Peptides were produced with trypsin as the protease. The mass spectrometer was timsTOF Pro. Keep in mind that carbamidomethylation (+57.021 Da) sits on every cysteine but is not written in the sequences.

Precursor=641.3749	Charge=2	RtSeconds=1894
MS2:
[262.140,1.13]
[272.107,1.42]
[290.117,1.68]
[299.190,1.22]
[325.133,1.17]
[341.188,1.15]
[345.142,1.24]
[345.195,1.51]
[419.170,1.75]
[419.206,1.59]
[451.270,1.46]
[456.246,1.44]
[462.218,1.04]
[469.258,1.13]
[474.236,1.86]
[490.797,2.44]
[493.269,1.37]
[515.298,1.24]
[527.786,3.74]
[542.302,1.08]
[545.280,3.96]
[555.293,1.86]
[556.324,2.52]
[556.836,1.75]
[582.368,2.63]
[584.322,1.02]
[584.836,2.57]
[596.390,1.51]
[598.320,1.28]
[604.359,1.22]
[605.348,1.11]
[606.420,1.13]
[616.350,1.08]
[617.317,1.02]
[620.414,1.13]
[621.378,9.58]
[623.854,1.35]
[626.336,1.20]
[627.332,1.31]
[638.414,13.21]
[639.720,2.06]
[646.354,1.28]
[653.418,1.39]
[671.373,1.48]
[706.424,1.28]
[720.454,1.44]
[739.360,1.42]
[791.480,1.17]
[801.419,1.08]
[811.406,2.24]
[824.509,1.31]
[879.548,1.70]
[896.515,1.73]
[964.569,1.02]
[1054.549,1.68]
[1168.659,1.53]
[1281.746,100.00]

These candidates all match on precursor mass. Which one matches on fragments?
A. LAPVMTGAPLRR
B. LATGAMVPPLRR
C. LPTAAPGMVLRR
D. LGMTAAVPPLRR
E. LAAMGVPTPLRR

LGMTAAVPPLRR, listed as D.

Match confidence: secure, 99%
Interpreted peaks: 638.414 y5, 879.548 y8, 490.797 y9++, 556.324 y10++, 1168.659 y11, 584.836 y11++, 474.236 b5, 545.280 b6, 621.378 y5-NH3, 720.454 y6-NH3, 791.480 y7-NH3, 626.336 b7-H2O, 1281.746 prec, 272.107 internal GMT-H2O, 290.117 internal GMT